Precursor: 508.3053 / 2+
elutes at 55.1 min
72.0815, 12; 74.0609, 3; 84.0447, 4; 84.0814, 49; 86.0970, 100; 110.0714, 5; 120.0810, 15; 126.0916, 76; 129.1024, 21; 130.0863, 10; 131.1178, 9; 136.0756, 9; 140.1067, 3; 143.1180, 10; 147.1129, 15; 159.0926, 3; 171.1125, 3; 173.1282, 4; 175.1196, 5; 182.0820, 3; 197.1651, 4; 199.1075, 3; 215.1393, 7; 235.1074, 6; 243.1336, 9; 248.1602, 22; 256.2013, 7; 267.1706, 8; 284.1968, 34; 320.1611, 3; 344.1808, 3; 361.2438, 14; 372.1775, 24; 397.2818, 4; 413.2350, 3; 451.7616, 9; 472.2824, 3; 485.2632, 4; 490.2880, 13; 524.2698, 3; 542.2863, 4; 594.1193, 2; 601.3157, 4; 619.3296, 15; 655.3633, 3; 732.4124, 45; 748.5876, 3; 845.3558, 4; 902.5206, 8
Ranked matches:
#1 LK[+42.0106]LEELTK, probability 0.99
PTMs: acetylation on K2
Precursor mass error: -0.1 ppm
Matched intensity: 83%
Source protein: Transmembrane protein 120A (Tmem120a, Q8C1E7)
Species: Mus musculus
Neutral mass: 1014.596 Da
Fragment annotation: 147.1129 (y1); 248.1602 (y2); 361.2438 (y3); 490.2880 (y4); 619.3296 (y5); 732.4124 (y6); 902.5206 (y7); 451.7616 (y7++); 284.1968 (b2); 397.2818 (b3); 655.3633 (b5); 129.1024 (y1-H2O); 130.0863 (y1-NH3); 472.2824 (y4-H2O); 601.3157 (y5-H2O); 267.1706 (b2-NH3); 256.2013 (a2); 215.1393 (internal LT); 243.1336 (internal LE); 344.1808 (internal ELT); 372.1775 (internal LEE); 485.2632 (internal LEEL); 74.0609 (immonium T); 84.0447 (immonium E-H2O); 84.0814 (immonium K-NH3); 86.0970 (immonium L/I); 126.0916 (immonium K(ac)-NH3); 143.1180 (immonium K(ac))

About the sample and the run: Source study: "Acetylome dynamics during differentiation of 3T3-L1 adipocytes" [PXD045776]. The sample originates from Mus musculus. Conditions of this sample: strain: 3T3-L1; material: differentiating adipocyte cells; extract: acetyl-lysine peptide immunoaffinity enrichment. Proteins were subjected to digestion with trypsin. The measurements were made on Q Exactive HF.